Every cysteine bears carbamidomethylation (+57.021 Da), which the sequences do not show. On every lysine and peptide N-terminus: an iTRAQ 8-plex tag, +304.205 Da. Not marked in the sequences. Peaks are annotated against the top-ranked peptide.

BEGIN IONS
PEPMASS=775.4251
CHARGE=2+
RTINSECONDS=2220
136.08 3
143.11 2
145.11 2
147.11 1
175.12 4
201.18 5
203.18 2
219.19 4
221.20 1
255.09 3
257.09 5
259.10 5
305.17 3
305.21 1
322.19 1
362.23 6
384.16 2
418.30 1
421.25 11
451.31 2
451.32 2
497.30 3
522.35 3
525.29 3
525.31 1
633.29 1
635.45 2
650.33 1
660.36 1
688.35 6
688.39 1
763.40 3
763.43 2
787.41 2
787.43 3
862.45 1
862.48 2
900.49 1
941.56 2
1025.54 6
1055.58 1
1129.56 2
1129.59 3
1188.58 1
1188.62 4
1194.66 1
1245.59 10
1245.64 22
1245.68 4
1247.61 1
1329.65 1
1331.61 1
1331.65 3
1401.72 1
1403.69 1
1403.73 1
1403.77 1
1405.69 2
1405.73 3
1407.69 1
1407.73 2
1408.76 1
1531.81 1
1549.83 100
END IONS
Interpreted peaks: {"imm Y": 136.08, "y1": 175.12, "y2-NH3": 305.17, "intact tag": 305.21, "y2": 322.19, "b1": 362.23, "y3": 421.25, "a2": 497.30, "b2": 525.29, "y5-NH3": 633.29, "y5": 650.33, "a3": 660.36, "b3": 688.35, "y6": 763.40, "b4": 787.43, "y7": 862.48, "y8": 1025.54, "b7": 1129.59, "y9": 1188.62, "p": 1549.83}
Suggested sequence: GYYVLNDVFR
Probability: 99%
Modified residues: only the fixed ones
Molecular formula: C66[13C]7H108N17[15N]O19
Theoretical neutral mass: 1548.8243 Da
Mass error: +7.3 ppm
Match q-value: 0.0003
Neutral mass: 1548.836 Da
Stretches of unproven order: N6-D7

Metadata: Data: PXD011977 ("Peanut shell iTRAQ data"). The sample derives from Arachis hypogaea. Recorded for this sample: run type: fraction series; material: shell; extract: high-pH reversed-phase peptide fraction; itraq channels: mixed treatment conditions. Digestion of the proteins employed trypsin. These spectra were measured on TripleTOF 5600.